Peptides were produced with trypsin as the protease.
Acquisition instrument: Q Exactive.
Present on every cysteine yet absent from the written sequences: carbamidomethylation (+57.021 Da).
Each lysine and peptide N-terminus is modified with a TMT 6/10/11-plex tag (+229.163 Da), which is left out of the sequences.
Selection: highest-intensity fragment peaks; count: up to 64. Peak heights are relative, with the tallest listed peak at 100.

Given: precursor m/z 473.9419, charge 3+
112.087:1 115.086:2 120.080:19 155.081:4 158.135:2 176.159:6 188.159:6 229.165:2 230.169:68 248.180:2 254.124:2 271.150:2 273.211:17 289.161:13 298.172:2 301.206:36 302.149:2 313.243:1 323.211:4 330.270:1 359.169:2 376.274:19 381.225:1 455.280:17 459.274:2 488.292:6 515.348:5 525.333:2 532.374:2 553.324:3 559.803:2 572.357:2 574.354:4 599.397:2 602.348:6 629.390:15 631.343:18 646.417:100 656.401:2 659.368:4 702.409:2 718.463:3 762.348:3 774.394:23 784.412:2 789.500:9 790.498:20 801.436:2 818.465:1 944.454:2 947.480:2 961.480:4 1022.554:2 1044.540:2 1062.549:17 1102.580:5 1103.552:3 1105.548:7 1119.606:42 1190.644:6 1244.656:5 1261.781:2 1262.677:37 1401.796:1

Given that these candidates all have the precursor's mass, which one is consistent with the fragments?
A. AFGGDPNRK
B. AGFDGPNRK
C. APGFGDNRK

(C)
The counts of b and y ions that match are 7 for A, 7 for B and 13 for C.

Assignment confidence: very high, 99%
Fragment annotation: 376.274 [y1] | 532.374 [y2] | 646.417 [y3] | 381.225 [y4++] | 818.465 [y5] | 1022.554 [y7] | 1119.606 [y8] | 301.206 [b1] | 455.280 [b3] | 602.348 [b4] | 659.368 [b5] | 774.394 [b6] | 1044.540 [b8] | 515.348 [y2-NH3] | 629.390 [y3-NH3] | 801.436 [y5-NH3] | 1102.580 [y8-NH3] | 273.211 [a1] | 574.354 [a4] | 155.081 [int PG] | 271.150 [int NR] | 302.149 [int PGF] | 359.169 [int PGFG] | 112.087 [Imm-R-NH3] | 120.080 [Imm-F] | 230.169 [intact tag]